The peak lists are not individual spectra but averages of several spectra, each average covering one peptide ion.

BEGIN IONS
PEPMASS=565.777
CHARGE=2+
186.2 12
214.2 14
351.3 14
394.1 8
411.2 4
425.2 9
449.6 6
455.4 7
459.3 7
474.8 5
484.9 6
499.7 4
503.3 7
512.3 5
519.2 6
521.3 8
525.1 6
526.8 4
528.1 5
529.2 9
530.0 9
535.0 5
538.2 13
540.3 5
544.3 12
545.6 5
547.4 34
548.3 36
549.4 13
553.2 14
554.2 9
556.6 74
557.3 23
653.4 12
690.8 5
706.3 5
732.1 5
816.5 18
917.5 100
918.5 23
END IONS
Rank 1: NVTYDIYSR, secure, 99%
Chemical formula: C50H75N13O17 | Calculated mass: 1129.5404 Da | Matched intensity: 50% | Protein: Protein transport protein sft1 (sft1, Q09730) | Position in protein: 21-29 | Protein's organism: Schizosaccharomyces pombe | Residues the ladder does not order: N1-V2, D5-I6, Y7-R9
Labelled peaks: 186.2 a2 | 214.2 b2 | 425.2 y3 | 459.3 y7(2+) | 521.3 y4-NH3 | 556.6 parent-H2O(2+) | 653.4 y5 | 706.3 b6 | 816.5 y6 | 917.5 y7 | 918.5 y7 13C

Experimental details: Source species: Schizosaccharomyces pombe. These are CID spectra. Expect fragment mass errors of up to 0.5 m/z.